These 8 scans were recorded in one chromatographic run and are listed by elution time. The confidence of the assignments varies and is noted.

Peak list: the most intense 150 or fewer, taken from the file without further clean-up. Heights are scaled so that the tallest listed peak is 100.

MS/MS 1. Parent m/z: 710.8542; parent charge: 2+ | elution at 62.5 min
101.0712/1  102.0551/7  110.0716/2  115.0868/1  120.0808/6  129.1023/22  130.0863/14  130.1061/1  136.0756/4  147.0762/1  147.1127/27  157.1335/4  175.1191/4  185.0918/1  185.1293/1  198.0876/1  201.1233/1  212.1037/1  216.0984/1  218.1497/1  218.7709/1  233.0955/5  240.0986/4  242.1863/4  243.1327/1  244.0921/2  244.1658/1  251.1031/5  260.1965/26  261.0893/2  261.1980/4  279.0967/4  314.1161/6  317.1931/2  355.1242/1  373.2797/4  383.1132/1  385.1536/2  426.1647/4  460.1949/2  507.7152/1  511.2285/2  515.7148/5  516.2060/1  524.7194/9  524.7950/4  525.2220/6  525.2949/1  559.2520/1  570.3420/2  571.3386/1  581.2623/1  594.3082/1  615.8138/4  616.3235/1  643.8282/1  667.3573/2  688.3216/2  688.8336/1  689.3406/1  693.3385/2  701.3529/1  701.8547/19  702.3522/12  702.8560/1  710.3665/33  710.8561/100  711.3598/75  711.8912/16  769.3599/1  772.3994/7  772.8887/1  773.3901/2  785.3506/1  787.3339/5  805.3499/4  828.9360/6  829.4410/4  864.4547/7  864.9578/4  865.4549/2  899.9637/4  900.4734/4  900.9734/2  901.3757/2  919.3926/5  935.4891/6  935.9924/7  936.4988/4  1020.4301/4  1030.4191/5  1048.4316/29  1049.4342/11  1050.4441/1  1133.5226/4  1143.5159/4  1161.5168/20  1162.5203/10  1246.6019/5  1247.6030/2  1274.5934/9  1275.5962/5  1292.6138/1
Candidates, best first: unidentified

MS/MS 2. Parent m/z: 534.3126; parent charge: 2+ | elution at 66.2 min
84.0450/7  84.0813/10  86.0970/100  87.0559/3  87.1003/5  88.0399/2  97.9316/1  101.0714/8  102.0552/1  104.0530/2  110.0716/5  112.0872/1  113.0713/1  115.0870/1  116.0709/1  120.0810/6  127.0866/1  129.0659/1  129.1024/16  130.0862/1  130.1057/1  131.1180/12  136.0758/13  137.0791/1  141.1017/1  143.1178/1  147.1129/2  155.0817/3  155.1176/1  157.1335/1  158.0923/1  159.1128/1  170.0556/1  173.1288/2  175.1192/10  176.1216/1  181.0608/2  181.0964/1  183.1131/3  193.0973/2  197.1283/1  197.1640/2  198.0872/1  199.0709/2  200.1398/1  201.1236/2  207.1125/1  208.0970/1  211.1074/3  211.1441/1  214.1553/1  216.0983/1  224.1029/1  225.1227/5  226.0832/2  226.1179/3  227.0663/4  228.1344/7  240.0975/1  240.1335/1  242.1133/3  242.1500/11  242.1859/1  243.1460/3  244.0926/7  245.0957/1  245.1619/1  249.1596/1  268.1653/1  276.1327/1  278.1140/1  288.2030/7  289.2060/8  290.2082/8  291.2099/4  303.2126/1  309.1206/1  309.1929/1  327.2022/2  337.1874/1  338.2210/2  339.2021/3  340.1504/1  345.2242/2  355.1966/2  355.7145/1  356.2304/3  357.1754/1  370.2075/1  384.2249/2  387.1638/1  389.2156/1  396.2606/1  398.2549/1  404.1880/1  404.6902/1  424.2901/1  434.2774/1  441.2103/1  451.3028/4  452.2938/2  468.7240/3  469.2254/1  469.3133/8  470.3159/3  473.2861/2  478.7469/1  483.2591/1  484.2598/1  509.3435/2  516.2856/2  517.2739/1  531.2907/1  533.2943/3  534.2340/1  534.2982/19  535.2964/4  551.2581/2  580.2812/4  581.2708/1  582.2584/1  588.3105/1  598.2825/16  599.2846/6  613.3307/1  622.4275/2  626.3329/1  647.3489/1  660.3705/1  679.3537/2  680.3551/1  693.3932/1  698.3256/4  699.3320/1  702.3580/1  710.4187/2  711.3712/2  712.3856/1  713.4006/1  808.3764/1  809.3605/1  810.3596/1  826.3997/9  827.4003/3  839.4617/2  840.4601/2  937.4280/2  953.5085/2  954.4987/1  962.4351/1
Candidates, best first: unknown
Several fragments fit a peptide of similar m/z: KGPLIIYNNDQGLR [z=3] - 175.1192 y1, 288.2030 y2, 345.2242 y3, 396.2606 b4, 473.2861 y4, 509.3435 b5, 588.3105 y5, 622.4275 b6, 702.3580 y6

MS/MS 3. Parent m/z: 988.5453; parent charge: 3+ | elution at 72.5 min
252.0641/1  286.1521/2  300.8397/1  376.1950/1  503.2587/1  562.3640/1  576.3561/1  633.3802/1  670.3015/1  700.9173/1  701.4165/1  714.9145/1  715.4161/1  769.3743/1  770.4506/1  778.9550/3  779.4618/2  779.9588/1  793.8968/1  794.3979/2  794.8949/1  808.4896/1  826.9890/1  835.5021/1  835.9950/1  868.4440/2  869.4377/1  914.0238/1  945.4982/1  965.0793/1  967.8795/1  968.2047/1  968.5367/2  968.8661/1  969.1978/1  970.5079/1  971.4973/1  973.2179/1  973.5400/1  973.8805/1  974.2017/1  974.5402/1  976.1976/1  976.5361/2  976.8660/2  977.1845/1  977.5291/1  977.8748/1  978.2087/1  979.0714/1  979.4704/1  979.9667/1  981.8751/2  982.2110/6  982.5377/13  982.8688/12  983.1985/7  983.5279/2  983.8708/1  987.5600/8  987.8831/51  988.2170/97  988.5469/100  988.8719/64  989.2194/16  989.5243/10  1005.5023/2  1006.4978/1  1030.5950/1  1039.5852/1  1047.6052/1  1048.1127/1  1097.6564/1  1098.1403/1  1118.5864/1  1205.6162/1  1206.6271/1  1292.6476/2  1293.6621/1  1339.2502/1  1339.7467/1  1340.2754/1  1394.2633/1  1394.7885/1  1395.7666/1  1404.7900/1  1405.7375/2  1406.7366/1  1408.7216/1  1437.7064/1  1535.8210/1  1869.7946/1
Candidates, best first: unassigned

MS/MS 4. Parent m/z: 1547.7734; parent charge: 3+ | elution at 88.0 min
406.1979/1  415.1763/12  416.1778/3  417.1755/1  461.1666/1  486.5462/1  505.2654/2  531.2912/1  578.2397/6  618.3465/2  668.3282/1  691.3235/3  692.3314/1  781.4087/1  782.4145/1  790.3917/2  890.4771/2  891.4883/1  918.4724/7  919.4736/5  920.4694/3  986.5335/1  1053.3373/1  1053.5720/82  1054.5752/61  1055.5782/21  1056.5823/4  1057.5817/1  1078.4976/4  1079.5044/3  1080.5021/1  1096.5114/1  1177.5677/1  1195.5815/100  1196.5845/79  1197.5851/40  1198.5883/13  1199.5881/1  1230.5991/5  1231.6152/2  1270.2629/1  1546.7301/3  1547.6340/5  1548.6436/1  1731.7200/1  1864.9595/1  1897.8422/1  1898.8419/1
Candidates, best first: no reliable match

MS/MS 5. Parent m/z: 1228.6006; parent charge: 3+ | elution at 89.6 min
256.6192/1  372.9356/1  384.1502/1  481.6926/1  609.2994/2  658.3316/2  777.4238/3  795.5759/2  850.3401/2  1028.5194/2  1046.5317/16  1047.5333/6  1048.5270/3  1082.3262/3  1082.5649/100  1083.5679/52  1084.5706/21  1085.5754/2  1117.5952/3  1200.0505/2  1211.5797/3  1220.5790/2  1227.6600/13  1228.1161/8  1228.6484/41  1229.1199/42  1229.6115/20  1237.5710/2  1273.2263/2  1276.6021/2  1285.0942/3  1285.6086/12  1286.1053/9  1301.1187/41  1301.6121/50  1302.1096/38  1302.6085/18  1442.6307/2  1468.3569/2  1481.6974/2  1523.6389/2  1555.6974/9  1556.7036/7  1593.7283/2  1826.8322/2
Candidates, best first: unassigned

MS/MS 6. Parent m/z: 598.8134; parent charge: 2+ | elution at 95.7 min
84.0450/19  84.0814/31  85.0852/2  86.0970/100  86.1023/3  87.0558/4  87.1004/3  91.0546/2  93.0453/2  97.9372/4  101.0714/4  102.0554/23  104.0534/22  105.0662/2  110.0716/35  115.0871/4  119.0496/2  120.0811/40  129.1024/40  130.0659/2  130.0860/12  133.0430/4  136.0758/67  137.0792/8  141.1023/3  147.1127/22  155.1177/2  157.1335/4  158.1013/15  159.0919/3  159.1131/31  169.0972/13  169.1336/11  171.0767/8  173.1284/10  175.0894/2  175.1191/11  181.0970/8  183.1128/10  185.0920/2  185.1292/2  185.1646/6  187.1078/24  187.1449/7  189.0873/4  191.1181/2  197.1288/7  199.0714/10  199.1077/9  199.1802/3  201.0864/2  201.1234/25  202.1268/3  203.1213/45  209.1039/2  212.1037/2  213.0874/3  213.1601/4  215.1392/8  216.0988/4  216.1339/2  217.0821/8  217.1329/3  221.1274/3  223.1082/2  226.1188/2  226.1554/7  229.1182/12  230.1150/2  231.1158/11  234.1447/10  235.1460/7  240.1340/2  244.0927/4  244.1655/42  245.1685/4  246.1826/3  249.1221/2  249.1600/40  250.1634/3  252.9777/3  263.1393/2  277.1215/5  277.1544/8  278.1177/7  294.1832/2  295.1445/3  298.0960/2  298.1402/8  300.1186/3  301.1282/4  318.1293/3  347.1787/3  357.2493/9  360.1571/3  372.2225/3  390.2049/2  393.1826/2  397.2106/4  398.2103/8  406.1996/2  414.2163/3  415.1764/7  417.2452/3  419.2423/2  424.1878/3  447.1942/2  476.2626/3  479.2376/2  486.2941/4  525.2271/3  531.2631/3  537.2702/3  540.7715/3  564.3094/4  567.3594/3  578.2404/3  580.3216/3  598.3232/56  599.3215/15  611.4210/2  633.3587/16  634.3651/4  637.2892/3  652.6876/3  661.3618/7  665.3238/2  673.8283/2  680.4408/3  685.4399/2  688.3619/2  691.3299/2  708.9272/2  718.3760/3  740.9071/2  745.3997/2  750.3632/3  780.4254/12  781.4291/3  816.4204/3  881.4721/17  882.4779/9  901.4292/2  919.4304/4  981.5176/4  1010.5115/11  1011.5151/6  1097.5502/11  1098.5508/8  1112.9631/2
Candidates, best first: unidentified

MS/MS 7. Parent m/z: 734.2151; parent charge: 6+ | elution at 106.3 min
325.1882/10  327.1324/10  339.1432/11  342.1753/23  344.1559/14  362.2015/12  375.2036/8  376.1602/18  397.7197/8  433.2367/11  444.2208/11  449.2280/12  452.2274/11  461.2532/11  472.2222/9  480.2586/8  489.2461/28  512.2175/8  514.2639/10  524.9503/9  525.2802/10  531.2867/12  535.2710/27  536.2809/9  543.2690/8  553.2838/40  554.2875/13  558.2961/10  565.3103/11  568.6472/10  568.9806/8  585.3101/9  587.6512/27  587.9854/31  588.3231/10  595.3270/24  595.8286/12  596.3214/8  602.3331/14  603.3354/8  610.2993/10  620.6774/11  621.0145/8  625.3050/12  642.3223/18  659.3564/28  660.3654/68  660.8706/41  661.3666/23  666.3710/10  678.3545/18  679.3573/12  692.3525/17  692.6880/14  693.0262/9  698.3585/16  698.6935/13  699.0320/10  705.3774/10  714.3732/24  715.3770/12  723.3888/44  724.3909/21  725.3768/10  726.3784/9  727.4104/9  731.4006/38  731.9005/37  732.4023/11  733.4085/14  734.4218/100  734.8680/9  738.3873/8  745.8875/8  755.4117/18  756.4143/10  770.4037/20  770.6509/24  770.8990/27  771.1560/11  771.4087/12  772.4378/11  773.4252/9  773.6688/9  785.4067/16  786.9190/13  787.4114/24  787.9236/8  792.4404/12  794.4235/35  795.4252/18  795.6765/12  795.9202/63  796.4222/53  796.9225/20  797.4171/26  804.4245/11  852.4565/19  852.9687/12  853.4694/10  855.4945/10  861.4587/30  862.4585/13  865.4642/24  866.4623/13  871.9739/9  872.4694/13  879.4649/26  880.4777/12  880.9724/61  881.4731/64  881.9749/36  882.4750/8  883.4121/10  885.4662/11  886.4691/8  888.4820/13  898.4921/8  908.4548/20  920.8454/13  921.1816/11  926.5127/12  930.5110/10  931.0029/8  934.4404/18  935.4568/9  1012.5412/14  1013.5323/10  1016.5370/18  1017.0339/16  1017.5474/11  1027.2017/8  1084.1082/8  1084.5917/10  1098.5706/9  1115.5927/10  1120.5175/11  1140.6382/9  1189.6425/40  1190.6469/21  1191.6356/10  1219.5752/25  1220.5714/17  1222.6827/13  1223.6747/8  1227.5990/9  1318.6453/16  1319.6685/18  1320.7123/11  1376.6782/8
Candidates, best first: unidentified

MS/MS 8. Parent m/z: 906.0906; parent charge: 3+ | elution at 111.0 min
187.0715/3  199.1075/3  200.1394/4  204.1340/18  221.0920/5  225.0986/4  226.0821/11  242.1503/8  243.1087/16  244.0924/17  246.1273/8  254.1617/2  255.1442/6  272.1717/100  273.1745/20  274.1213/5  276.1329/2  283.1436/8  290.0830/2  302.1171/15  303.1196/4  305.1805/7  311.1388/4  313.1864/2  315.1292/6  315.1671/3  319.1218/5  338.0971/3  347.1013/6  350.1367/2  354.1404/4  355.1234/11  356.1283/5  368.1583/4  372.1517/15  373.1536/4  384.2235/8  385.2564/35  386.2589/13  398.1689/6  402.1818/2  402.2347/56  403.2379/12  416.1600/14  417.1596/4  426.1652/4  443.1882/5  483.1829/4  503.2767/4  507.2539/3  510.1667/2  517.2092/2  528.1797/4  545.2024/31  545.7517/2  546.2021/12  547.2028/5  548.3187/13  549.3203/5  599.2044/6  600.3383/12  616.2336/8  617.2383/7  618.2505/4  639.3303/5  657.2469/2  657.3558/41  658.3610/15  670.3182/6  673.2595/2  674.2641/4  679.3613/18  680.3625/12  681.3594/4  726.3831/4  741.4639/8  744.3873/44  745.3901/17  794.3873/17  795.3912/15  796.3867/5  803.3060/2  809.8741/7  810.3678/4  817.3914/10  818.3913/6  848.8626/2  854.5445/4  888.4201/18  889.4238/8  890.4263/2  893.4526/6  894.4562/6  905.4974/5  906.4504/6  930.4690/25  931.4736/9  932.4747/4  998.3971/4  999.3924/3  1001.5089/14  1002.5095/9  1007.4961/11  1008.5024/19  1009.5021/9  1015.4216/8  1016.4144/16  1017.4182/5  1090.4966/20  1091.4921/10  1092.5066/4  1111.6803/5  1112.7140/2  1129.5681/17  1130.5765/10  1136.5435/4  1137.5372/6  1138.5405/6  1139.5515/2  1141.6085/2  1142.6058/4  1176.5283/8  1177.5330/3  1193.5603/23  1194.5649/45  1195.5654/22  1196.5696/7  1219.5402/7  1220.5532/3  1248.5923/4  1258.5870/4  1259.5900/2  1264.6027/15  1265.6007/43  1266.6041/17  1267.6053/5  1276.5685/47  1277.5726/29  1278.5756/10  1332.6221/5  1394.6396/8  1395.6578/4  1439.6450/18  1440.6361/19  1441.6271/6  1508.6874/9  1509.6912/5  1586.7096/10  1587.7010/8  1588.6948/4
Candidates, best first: unassigned

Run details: Sample organism: Nematostella vectensis. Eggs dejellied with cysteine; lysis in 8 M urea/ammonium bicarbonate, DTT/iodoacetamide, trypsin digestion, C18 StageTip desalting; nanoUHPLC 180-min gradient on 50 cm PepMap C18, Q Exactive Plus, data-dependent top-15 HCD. The protein sample was treated with trypsin for digestion. The technique used to fragment the peptides was HCD.